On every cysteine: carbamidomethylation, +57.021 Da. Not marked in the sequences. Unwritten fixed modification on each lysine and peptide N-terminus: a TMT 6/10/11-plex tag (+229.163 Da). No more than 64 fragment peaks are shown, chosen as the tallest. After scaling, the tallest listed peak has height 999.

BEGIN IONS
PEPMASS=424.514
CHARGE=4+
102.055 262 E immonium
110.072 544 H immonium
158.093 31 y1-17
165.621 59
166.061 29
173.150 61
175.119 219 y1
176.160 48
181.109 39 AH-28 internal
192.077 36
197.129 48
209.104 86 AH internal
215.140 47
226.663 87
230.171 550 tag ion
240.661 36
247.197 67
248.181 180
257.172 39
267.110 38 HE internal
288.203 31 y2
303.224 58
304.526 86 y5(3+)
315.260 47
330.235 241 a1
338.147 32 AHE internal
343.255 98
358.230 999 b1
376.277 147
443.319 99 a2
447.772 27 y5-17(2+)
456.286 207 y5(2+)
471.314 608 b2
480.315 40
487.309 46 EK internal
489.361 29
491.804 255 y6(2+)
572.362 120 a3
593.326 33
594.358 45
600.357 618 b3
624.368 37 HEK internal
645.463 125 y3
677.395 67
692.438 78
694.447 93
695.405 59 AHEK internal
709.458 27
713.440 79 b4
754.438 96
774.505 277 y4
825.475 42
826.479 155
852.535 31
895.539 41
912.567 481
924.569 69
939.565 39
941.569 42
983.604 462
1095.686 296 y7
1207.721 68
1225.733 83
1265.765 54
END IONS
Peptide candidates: {"QLEIAHEKLR": 0.99}
Mods: only the fixed ones
Molecular formula: C70[13C]8H133N19[15N]2O20
Calculated monoisotopic mass: 1694.0245 Da
Intensity explained: 66%
From protein: Alpha-2-macroglobulin receptor-associated protein (LRPAP1, P30533)
Taxon: Homo sapiens
Order not shown by the fragments: none

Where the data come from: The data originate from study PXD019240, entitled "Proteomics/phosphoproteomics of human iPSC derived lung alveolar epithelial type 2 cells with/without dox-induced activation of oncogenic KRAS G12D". The sample analysed here came from Homo sapiens. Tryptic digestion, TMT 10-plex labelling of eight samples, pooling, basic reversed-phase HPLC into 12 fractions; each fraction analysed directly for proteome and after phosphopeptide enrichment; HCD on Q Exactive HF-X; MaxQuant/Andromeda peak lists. Experimental condition: strain: iPSC line with NKX2-1 GFP and SFTPC tdTomato reporters; material: iPSC-derived alveolar epithelial type 2 cells; genotype: doxycycline-inducible KRAS G12D in AAVS1; extract: whole proteome; tmt mix: doxycycline vs vehicle. Digestion was done with trypsin. Run on Q Exactive HF-X. Fragment m/z values are singly charged equivalents where a charge could be assigned, and as recorded otherwise.